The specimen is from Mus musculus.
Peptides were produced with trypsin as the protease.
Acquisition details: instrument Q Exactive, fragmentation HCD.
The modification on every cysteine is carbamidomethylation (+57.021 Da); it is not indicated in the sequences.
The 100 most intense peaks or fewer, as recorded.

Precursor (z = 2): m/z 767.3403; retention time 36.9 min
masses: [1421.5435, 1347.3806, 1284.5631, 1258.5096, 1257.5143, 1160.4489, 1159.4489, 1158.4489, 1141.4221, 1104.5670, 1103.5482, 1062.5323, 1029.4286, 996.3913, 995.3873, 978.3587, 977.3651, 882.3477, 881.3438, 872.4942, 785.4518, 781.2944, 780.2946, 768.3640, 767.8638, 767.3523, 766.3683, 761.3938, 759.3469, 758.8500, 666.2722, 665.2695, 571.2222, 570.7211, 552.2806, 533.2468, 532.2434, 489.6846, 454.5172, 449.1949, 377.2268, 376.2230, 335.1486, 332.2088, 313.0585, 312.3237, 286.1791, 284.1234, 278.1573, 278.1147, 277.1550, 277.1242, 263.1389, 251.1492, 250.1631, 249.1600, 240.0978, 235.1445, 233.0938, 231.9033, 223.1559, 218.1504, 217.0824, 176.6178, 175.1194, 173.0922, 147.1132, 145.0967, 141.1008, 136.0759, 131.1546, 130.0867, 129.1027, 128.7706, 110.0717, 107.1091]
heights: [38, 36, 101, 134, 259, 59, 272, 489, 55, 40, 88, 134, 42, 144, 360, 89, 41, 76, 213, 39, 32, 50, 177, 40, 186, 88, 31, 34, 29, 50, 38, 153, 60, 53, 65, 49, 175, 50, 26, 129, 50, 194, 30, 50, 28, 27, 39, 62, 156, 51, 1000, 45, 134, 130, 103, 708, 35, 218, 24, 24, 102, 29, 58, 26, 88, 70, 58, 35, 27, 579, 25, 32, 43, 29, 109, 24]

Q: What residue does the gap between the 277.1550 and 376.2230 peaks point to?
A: Here the gap is 99.0680, a match for valine (V) with its residue mass of 99.0684.

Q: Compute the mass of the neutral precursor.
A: Subtract 1.00728 from the m/z and multiply the result by 2: 1532.666 Da.

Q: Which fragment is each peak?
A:
  175.1194 y_1
  335.1486 y_2
  449.1949 y_3
  665.2695 y_5
  780.2946 y_6
  881.3438 y_7
  995.3873 y_8
  1158.4489 y_9
  1257.5143 y_10
  277.1550 b_2
  376.2230 b_3
  978.3587 y_8-NH3
  489.6846 y_8-NH3++
  1141.4221 y_9-NH3
  570.7211 y_9-H2O++
  249.1600 a_2
  217.0824 internal-TD
  235.1445 internal-YV-CO
  263.1389 internal-YV
  278.1147 internal-YN
  136.0759 Y immonium
  250.1631 a_2 iso1
  278.1573 b_2 iso1
  377.2268 b_3 iso1
  571.2222 y_9-H2O++ iso1
  666.2722 y_5 iso1
  781.2944 y_6 iso1
  882.3477 y_7 iso1
  996.3913 y_8 iso1
  1159.4489 y_9 iso1
  1160.4489 y_9 iso2
  1258.5096 y_10 iso1

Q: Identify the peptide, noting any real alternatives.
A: LYVYNTDTDNCR
Confidence in the match: 0.99

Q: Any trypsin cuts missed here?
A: The peptide contains none.

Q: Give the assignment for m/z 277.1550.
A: m/z 277.1550 is due to b_2, that is, the first 2 residues (LY), charge 1+.

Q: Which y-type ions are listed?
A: y1, y2, y3, y5, y6, y7, y8, y9 and y10.